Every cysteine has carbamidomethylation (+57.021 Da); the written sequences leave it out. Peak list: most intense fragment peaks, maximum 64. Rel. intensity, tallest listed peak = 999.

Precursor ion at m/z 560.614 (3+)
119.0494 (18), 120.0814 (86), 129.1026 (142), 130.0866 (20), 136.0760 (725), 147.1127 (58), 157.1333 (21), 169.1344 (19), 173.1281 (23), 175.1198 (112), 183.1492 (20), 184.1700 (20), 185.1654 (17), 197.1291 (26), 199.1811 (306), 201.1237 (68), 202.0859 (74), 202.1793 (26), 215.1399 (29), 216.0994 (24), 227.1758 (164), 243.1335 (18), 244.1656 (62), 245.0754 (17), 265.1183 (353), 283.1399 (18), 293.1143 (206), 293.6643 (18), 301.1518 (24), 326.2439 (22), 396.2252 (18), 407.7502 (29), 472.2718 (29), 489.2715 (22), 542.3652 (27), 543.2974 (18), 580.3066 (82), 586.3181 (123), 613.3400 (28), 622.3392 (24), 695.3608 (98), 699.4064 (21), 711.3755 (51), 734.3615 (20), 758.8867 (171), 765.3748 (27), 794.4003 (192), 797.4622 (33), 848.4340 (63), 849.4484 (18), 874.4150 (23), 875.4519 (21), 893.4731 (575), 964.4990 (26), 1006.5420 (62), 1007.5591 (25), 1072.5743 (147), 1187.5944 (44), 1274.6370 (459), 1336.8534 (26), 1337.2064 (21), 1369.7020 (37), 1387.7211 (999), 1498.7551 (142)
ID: YELSDEEALELGRR (almost certain)
PTMs: none | Elemental formula: C71H114N20O27 | Explained intensity: 56% | Bonds covered: 7 of 13 | Protein match: Proteasome subunit beta (BJF96_g2190, A0A2J8DEN8) | Residues: 217-230 | Protein's organism: Verticillium dahliae | Precursor neutral mass: 1678.820 Da | Stretches of unproven order: S4-D5, A8-R13
Fragment annotation: 136.0760 -> immonium Y, 173.1281 -> int LS-CO, 175.1198 -> y1, 201.1237 -> int LS, 215.1399 -> int EL-CO, 243.1335 -> int EL, 245.0754 -> int DE, 265.1183 -> a2, 293.1143 -> b2, 407.7502 -> y7(2+), 472.2718 -> y8(2+), 613.3400 -> y5-NH3, 758.8867 -> y13(2+), 797.4622 -> y7-NH3, 1072.5743 -> y9, 1274.6370 -> y11, 1369.7020 -> y12-H2O, 1387.7211 -> y12, 1498.7551 -> y13-H2O

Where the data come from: The sample comes from Verticillium dahliae JR2. enzyme=trypsin. Recorded on Q Exactive HF. Note that fragments of known charge are reported as if singly charged.